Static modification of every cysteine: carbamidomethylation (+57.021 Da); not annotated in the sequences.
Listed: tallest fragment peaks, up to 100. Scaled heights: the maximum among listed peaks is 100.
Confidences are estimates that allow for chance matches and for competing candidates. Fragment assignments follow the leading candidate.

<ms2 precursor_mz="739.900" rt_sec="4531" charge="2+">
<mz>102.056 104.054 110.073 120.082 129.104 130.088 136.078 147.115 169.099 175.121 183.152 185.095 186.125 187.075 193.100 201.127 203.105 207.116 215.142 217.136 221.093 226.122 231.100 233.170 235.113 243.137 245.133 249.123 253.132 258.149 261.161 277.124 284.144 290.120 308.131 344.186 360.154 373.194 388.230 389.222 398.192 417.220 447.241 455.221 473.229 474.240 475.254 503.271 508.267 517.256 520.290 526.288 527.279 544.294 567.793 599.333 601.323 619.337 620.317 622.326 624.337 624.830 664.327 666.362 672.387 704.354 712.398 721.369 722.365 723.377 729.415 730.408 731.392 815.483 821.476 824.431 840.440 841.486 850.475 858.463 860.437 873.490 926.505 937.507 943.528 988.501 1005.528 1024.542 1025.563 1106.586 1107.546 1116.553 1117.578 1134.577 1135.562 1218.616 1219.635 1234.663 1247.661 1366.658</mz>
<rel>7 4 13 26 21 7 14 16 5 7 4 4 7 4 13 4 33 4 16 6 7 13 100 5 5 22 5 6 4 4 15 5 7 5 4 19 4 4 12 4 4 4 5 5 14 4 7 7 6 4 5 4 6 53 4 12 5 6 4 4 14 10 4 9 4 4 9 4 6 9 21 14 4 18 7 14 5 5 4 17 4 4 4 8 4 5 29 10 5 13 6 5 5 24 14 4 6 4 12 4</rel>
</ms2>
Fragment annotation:
102.056: imm(E)
104.054: imm(M)
120.082: imm(F)
129.104: y1-H2O
130.088: y1-NH3
136.078: imm(Y)
147.115: y1
217.136: a2
245.133: b2
258.149: y2-H2O
373.194: b3
520.290: y4
619.337: y5
664.327: b5
666.362: y11 2+
731.392: parent-NH3 2+
815.483: y7
860.437: b7
926.505: y8-NH3
943.528: y8
1106.586: y9
1234.663: y10
Possible peptides: {"FPQYQPVVMLEK": "95%"}
Modifications: none
Chemical formula: C70H107N15O18S
Protein: Cell surface hyaluronidase CEMIP2 (CEMIP2, Q9UHN6)
Position in protein: 1031-1042
Protein's organism: Homo sapiens
Specificity: one end was not made by the enzyme

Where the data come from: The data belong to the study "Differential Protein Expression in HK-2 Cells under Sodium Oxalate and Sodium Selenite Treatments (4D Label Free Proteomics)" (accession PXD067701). The sample was prepared from Homo sapiens. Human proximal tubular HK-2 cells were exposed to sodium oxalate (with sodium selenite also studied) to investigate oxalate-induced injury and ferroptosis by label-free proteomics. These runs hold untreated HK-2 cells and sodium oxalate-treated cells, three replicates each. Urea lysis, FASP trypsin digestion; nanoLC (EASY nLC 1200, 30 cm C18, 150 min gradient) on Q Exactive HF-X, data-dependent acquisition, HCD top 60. Experimental condition: strain: HK-2; material: cells. The proteins had been digested by trypsin. The technique used to fragment the peptides was HCD.